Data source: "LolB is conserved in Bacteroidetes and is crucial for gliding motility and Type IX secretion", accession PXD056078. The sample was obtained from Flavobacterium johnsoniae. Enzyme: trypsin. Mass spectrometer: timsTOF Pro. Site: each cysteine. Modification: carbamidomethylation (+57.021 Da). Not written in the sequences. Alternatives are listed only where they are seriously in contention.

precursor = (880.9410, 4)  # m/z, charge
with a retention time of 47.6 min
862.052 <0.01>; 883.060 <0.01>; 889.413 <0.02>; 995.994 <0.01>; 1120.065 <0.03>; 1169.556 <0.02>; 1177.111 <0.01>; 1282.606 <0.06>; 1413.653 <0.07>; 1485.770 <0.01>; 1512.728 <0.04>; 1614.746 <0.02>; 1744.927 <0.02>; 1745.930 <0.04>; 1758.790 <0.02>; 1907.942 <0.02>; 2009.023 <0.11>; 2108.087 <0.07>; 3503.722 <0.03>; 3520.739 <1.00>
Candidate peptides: {"AIEHKDDLSCLMVTYPSTHGVFESSIIEITK": 0.60, "something else": 0.40}
Precursor neutral mass: 3519.735 Da
Fragment annotation:
y16 1744.927
y17 1907.942
y18 2009.023
y19 2108.087
y20++ 1120.065
b11 1282.606
b12 1413.653
b13 1512.728
y18-H2O++ 995.994
b15-H2O 1758.790
b21-NH3++ 1169.556
precursor 3520.739